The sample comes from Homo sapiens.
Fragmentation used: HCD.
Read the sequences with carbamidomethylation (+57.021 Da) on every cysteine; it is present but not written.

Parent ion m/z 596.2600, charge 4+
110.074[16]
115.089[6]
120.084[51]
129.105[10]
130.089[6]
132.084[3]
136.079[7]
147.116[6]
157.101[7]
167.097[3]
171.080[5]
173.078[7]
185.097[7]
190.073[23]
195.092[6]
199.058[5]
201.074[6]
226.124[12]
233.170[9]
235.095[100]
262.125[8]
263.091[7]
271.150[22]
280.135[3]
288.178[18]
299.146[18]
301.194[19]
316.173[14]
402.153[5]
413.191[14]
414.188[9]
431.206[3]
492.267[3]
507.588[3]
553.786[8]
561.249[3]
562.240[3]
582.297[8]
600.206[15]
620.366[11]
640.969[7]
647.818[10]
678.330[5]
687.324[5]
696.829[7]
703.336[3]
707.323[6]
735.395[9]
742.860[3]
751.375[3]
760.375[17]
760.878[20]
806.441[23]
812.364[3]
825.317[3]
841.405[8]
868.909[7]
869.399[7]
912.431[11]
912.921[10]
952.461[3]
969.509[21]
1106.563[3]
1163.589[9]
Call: FPCPSGGCPQMGHYADRYPGK [60%]
Precursor neutral mass: 2381.011 Da
Fragment matches: 110.074: Imm-H | 120.084: Imm-F | 952.461: y(8)-17